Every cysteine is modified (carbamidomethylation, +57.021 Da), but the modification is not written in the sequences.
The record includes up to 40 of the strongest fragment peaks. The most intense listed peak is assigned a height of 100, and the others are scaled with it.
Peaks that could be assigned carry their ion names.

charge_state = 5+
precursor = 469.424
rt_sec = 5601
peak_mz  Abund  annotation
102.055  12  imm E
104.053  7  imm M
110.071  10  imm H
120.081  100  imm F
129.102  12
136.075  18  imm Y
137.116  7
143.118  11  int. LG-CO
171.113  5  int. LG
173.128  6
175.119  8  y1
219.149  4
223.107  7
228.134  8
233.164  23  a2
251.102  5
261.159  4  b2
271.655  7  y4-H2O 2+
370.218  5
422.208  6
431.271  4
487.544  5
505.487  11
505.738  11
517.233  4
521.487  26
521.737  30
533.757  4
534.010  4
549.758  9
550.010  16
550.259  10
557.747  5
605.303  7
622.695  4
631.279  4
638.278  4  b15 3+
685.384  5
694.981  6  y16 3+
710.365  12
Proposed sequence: FLGLYRDEHQDFM(ox)DEQKR (60%); none of these (40%)

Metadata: organism=Homo sapiens. Peptides were generated by digestion with trypsin. MS/MS fragmentation: HCD.